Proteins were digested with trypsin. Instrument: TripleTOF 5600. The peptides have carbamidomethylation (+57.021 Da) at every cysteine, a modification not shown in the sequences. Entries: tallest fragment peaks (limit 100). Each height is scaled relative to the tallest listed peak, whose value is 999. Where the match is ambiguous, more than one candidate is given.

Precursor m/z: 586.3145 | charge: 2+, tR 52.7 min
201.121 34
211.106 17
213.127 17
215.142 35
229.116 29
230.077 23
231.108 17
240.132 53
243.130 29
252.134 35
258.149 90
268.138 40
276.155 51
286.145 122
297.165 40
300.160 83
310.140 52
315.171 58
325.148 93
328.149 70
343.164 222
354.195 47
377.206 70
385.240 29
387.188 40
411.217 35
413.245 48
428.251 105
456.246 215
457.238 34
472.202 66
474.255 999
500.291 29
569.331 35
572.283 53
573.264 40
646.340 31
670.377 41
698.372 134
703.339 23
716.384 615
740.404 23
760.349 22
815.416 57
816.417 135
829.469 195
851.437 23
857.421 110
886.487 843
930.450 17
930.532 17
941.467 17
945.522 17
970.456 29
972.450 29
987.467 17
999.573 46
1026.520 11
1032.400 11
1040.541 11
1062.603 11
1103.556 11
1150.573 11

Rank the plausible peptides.
  GDLGIEIPTEK: 99%

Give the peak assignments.
a3+ (258.15) | y2+ (276.16) | b3+ (286.15) | int(PTE-H2O) (310.14) | b4-H2O+ (325.15) | int(PTE) (328.15) | b4+ (343.16) | y3+ (377.21) | a5+ (428.25) | b5+ (456.25) | y4-NH3+ (457.24) | y4+ (474.26) | y9++ (500.29) | y5-H2O+ (569.33) | a7+ (670.38) | b7+ (698.37) | y6+ (716.38) | y7+ (829.47) | y8+ (886.49) | y9+ (999.57)

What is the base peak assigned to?
At m/z 474.255 the ion is y4+, which denotes the last 4 residues (PTEK), charge 1+.

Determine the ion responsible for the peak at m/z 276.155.
The ion y2+ accounts for m/z 276.155: the last 2 residues (EK), charge 1+.